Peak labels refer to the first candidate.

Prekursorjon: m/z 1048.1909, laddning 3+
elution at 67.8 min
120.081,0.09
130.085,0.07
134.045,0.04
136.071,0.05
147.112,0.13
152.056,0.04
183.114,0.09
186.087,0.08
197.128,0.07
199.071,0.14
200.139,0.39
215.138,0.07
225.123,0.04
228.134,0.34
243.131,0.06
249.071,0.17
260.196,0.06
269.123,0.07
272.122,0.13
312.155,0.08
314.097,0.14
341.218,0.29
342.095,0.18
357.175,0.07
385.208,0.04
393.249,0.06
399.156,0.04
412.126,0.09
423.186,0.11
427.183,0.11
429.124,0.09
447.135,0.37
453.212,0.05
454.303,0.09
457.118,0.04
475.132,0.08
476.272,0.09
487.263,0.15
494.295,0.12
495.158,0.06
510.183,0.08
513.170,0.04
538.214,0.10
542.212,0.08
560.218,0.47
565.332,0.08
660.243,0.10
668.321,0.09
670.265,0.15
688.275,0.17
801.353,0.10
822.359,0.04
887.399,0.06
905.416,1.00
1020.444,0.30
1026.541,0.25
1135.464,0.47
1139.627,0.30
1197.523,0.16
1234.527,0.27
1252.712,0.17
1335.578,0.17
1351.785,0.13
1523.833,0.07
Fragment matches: y1 +K (147.112), y3 +FV (393.249), y3++ (197.128), y4 +T (494.295), y5 +A (565.332), y7 +PY[+79.9663] (905.416), y7++ (453.212), y8 +D (1020.444), y9 +D (1135.464), y10 +V (1234.527), y11 +T (1335.578), b2 +NI (228.134), b3 +I (341.218), b4 +L (454.303), b9 (1026.541), b10 +I (1139.627), b11 +L (1252.712), b12 +V (1351.785), b14 +GD (1523.833), y1-NH3 (130.085), y7-H2O (887.399), a2 (200.139), int. GQ (186.087), int. VGD (272.122), int. LVGD (385.208), int. PY[+79.9663]A (412.126), int. VDDP (427.183), int. PY[+79.9663]AT (513.170), int. PY[+79.9663]ATF (660.243), imm F (120.081)
Candidate sequences:
1. NIILEEGKEILVGDVGQTVDDPY[+79.9663]ATFVK [0.99]
Modifications: phosphorylation on Y23; Formula: C138H221N32O49P; Calculated mass: 3141.5523 Da; Mass error: -0.4 ppm; Stretches of unproven order: N1-I2, E5-E9, G13-D14, V15-Q17, P22-Y23, F26-V27

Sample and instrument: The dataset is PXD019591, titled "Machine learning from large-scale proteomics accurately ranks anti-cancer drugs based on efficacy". This sample is of Homo sapiens origin. Sample details: material: cancer cell line. Proteins were digested with trypsin. MS used: Q Exactive Plus.